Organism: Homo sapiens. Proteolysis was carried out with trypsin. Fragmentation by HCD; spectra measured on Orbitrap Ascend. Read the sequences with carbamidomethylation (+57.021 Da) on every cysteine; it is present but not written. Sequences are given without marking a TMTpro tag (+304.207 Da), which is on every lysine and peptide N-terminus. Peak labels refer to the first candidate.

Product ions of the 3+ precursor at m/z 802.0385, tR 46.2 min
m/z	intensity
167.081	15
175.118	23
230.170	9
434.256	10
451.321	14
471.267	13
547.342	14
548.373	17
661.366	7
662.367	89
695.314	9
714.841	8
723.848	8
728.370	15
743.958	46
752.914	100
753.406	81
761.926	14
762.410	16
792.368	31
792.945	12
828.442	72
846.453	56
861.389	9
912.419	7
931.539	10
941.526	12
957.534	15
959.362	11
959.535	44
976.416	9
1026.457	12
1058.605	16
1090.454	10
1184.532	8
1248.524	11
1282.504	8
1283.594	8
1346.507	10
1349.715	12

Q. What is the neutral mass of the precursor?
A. 2403.094 Da, where the mass equals 3 times (m/z − 1.00728).

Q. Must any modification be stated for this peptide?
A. Yes, it has phosphorylation on S12 and oxidation on M16.

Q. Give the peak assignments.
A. 175.118: y_1+, 434.256: b_1+, 547.342: b_2+, 662.367: b_3+, 695.314: y_6+, 728.370: y_7-CH4SO+, 792.368: y_7+, 828.442: b_5-H2O+, 846.453: b_5+, 861.389: y_8-H3PO4+, 931.539: a_6+, 941.526: b_6-H2O+, 959.362: y_8+, 959.535: b_6+, 976.416: y_9-H3PO4+, 1058.605: b_7+, 1090.454: y_10-H3PO4+, 1248.524: y_12-H3PO4+, 1282.504: y_12-CH4SO+, 1346.507: y_12+

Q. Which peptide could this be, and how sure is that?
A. ELDPSLVSANDS(ph)PSGM(ox)QTR
Confidence: confident, 99%
Also possible: none found

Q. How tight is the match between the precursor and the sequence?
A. The mass error is -0.5 ppm, as the calculated m/z is 802.0389.

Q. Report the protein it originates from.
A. Telomere-associated protein RIF1 (RIF1, Q5UIP0), residues 2150 to 2168.

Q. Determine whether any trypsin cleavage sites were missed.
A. Count: 0.